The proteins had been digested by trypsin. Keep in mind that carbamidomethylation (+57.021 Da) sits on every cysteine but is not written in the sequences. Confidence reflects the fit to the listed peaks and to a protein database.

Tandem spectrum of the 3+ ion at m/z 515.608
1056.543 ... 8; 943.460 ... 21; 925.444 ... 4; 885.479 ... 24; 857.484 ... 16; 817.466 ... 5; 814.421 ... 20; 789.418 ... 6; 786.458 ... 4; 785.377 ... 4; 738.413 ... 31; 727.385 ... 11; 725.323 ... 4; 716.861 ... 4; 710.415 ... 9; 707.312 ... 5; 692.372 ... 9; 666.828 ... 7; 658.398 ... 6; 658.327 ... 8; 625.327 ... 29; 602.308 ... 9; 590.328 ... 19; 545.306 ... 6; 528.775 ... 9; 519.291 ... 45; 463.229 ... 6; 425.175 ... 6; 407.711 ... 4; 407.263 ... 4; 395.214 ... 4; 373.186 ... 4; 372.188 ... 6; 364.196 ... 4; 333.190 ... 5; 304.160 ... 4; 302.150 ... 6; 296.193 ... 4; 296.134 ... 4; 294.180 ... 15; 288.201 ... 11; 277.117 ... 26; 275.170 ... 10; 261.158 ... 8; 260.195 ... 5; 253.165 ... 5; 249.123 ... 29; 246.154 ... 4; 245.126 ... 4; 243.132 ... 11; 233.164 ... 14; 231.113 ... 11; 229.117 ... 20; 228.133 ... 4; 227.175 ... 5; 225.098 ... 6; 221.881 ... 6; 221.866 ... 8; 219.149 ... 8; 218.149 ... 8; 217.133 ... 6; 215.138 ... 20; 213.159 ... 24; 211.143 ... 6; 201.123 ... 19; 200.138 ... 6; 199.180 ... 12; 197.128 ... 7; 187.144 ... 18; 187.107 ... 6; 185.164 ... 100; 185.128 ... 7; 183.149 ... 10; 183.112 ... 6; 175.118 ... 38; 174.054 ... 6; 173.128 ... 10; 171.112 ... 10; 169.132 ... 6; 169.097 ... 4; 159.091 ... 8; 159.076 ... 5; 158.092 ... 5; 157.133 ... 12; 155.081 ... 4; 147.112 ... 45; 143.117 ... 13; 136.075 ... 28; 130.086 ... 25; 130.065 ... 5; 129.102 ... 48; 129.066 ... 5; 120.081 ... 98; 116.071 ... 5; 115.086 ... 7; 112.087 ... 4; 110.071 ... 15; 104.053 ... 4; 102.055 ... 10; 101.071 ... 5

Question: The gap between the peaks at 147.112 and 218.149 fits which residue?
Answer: The observed gap, 71.037, agrees with the residue mass of alanine (A), 71.037.

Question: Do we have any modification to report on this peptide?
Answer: Negative.

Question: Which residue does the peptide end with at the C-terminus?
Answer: K, that is, lysine.

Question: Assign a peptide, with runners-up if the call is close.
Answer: LVEFLESHAPFGAK
Certainty: 99%

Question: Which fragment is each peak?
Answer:
101.071: int GA-CO
102.055: immonium E
110.071: immonium H
120.081: immonium F
129.066: int GA
129.102: y1-H2O
130.086: y1-NH3
147.112: y1
169.097: int AP
185.164: a2
200.138: y2-H2O
201.123: y2-NH3
213.159: b2
215.138: int LE-CO
217.133: int PF-CO
218.149: y2
225.098: int SH
229.117: int VE
233.164: int FL-CO
243.132: int LE
245.126: int PF
249.123: int EF-CO
261.158: int FL
275.170: y3
277.117: int EF
296.134: int SHA
302.150: int PFG
364.196: y7++
373.186: int APFG
407.711: y8++
425.175: int ESHA
463.229: y9-H2O++
519.291: y5
528.775: y10++
590.328: y6
602.308: y11++
666.828: y12++
727.385: y7
814.421: y8
925.444: y9-H2O
943.460: y9
1056.543: y10

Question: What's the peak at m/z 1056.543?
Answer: For m/z 1056.543, the assignment is y10: the last 10 residues (LESHAPFGAK), charge 1+.

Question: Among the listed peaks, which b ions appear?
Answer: b2.